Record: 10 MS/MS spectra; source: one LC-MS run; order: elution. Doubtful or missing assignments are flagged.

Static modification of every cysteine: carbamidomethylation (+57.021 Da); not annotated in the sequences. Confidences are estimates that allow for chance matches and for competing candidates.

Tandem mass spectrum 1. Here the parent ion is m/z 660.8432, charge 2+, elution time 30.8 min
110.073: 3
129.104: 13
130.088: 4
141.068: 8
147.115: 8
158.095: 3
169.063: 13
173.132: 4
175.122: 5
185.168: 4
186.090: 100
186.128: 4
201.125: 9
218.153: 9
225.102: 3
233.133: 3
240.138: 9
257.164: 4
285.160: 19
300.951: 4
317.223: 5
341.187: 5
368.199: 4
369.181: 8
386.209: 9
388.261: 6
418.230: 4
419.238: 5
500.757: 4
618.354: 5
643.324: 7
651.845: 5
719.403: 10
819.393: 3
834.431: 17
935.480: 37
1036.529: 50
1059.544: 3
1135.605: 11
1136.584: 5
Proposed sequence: ANVTTDTTEAVAK (confidence 99%)
Explained intensity: 81% | Protein's organism: Carnobacterium maltaromaticum | Cleavage: one end was not made by the enzyme
Interpreted peaks:
y1-H2O	129.104
y1-NH3	130.088
y1	147.115
a2	158.095
b2-NH3	169.063
b2	186.090
y2-NH3	201.125
y2	218.153
a3	257.164
b3	285.160
y3	317.223
b4-H2O	368.199
b4-NH3	369.181
b4	386.209
y4	388.261
y6	618.354
precursor-H2O++	651.845
y7	719.403
y8	834.431
y9	935.480
y10	1036.529
y11	1135.605

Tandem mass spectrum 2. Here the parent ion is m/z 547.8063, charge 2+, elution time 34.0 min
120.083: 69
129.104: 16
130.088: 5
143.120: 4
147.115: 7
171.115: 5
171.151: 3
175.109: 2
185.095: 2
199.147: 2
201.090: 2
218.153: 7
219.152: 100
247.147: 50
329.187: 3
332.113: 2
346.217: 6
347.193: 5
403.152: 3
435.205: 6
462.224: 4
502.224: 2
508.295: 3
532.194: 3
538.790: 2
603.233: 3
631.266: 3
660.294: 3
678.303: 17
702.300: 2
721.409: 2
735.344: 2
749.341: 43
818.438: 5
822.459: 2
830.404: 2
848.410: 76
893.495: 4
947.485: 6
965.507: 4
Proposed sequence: KFTENDLVK isolated at M+1 (confidence 98%)
Explained intensity: 40% | Protein's organism: Carnobacterium maltaromaticum
Interpreted peaks:
imm F	120.083
y1-H2O	129.104
y1-NH3	130.088
y1	147.115
precursor-NH3++	538.790
b6	735.344
y7	818.438
b7-H2O	830.404
b7	848.410
b8	947.485
y8	965.507

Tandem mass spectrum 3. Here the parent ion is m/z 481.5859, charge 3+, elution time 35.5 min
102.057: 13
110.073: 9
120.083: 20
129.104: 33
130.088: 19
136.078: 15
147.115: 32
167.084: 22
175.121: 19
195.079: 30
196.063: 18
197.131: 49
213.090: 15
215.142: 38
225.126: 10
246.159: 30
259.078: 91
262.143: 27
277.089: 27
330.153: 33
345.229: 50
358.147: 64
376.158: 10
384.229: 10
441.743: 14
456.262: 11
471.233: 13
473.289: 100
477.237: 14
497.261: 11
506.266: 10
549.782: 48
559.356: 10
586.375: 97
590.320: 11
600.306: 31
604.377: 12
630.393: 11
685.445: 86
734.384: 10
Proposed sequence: ELTSEDHAALIDK isolated at M+1 (confidence 99%)
Explained intensity: 28% | Protein's organism: Carnobacterium maltaromaticum
Interpreted peaks:
a1	102.057
imm H	110.073
y1-H2O	129.104
y1-NH3	130.088
y1	147.115
a2	215.142
b2-H2O	225.126
y2	262.143
y7++	384.229
y8++	441.743
y9-H2O++	497.261
y9++	506.266
y10++	549.782
y5	559.356
y11++	600.306
y6	630.393

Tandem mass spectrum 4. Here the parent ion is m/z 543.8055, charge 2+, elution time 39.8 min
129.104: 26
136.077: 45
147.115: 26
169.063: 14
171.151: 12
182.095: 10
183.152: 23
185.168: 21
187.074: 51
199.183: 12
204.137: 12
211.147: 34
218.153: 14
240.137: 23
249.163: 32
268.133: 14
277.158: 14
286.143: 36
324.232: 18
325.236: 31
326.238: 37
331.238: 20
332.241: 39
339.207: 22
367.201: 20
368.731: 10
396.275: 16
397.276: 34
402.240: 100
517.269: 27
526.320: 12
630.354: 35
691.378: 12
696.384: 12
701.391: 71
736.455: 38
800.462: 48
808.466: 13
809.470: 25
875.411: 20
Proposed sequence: EGVVAIDPTGK isolated at M+1 (confidence 99%)
Explained intensity: 44% | Protein's organism: Carnobacterium maltaromaticum
Interpreted peaks:
y1-H2O	129.104
y1	147.115
b2-H2O	169.063
b2	187.074
y2	204.137
b3-H2O	268.133
b3	286.143
b4-H2O	367.201
y4	402.240
y5	517.269
y6	630.354
y7	701.391
y8	800.462

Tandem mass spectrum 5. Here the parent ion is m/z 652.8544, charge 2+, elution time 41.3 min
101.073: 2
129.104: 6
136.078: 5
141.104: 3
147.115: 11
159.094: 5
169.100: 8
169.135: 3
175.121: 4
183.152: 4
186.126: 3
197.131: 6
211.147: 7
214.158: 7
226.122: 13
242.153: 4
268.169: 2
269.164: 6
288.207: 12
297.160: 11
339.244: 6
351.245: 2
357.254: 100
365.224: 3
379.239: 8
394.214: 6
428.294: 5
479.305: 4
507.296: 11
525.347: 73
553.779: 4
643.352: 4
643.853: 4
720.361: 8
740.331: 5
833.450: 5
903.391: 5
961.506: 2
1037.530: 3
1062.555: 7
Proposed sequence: QLTQLTESDIR isolated at M+1 (confidence 85%)
Explained intensity: 15% | Protein's organism: Carnobacterium maltaromaticum
Interpreted peaks:
a1	101.073
y1	175.121
a2	214.158
b2	242.153
y2	288.207
precursor-H2O++	643.352
precursor-H2O++ isotope	643.853
y6	720.361
y7	833.450
y8	961.506
y9	1062.555

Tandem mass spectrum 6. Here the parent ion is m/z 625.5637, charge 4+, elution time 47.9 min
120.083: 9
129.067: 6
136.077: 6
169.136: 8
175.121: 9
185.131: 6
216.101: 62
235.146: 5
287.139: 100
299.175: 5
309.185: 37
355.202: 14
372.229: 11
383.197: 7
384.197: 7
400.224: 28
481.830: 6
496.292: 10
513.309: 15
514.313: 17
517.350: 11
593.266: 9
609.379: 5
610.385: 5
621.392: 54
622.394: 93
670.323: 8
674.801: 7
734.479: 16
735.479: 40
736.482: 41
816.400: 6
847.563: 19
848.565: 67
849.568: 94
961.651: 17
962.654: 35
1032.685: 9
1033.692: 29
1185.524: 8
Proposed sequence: GKN(+0.98)GSPQPVLAVYPTHEMDWNR isolated at M+2 (confidence 35%)
Interpreted peaks:
imm Y	136.077
y1	175.121
b8++	384.197
y9++	593.266
b7	670.323
y10++	674.801
y13++	816.400
y9	1185.524

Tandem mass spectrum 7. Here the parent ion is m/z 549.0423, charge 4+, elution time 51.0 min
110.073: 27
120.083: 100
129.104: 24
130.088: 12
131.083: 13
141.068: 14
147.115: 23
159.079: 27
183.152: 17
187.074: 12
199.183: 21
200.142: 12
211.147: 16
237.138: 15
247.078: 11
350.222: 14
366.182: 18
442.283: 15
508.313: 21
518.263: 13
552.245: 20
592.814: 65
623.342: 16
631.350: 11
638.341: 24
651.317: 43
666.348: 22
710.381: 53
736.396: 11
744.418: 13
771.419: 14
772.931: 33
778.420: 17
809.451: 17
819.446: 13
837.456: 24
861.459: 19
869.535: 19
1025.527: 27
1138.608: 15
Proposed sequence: ADVEHVPIFPATHFIANADK isolated at M+1 (confidence 90%)
Explained intensity: 57% | Protein's organism: Carnobacterium maltaromaticum
Interpreted peaks:
imm H	110.073
imm F	120.083
y1-H2O	129.104
y1-NH3	130.088
y1	147.115
a2	159.079
internal-PI-CO	183.152
b2	187.074
internal-PI	211.147
internal-HV	237.138
internal-VEH	366.182
y5	518.263
b5	552.245
y11++	592.814
y6	631.350
b6	651.317
y12++	666.348
y14++	771.419
y7	778.420
b8	861.459

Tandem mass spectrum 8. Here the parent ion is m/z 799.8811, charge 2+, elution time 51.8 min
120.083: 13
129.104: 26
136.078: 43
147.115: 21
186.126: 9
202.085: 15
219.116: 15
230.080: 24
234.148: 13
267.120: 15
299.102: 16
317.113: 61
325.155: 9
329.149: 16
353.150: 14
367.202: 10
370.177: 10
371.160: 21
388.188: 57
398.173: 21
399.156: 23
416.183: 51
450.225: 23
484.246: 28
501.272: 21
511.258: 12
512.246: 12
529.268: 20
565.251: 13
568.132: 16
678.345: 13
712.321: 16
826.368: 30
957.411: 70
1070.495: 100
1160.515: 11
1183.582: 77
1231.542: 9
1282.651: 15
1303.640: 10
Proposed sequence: SNN(+0.98)VIIMNFDSESK (confidence 70%) / SN(+0.98)NVIIMNFDSESK (confidence 25%)
These differ only in where the modification sits.
Protein's organism: Carnobacterium maltaromaticum
Interpreted peaks (best match):
imm F	120.083
y1-H2O	129.104
y1	147.115
b2	202.085
internal-NN(+0.98)	230.080
y2	234.148
b3-H2O	299.102
b3	317.113
internal-NN(+0.98)V	329.149
a4	388.188
b4-H2O	398.173
b4-NH3	399.156
b4	416.183
y4	450.225
a5	501.272
b5-H2O	511.258
b5-NH3	512.246
b5	529.268
y5	565.251
y6	712.321
y7	826.368
y8	957.411
y9	1070.495
y10	1183.582
y11	1282.651

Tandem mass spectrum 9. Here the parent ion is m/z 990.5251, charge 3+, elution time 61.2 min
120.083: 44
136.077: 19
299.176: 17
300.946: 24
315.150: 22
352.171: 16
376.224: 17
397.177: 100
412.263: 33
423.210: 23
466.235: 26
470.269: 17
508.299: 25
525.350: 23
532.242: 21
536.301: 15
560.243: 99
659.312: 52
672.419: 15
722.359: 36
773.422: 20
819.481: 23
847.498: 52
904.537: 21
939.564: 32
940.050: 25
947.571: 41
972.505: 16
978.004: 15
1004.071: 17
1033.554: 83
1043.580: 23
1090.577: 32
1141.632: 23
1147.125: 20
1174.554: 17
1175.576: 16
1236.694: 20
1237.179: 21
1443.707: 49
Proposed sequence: IN(+0.98)GEYVINPTIEQNELSDIHLTVAGTK (confidence 55%)
Interpreted peaks:
imm Y	136.077
y4	376.224
b4-H2O	397.177
b5-H2O	560.243
b6-H2O	659.312
y9	939.564
y19++	1033.554
y20++	1090.577
y11	1141.632
y21++	1147.125

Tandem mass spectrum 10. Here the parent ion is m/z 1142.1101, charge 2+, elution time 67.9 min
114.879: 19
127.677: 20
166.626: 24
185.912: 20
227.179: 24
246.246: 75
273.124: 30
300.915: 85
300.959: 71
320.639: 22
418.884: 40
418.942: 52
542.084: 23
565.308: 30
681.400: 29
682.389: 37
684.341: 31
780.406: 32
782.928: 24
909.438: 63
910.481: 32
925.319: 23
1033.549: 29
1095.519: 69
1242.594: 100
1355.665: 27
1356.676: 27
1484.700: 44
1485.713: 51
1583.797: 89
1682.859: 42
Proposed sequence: LLTNSAVVEIFWEQSSSIMK isolated at M+1 (confidence 99%)
Explained intensity: 57% | Protein's organism: Carnobacterium maltaromaticum
Interpreted peaks:
b2	227.179
internal-NSA	273.124
y5	565.308
b7-H2O	681.400
b7-NH3	682.389
y7	780.406
y8	909.438
b9-NH3	910.481
y9	1095.519
y10	1242.594
y11	1355.665
y11 isotope	1356.676
y12	1484.700
y12 isotope	1485.713
y13	1583.797
y14	1682.859

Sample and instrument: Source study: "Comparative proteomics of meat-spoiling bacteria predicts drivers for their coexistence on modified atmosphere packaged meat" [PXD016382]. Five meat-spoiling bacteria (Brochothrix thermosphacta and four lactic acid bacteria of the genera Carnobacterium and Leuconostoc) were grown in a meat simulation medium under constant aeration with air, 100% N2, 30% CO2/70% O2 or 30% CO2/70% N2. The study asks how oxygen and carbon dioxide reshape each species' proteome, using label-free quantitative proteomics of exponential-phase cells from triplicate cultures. Sample conditions: material: bacterial cells; medium: meat simulation medium; time: exponential growth phase. The sample was digested using trypsin. Fragmentation: HCD; instrument: Q Exactive HF-X.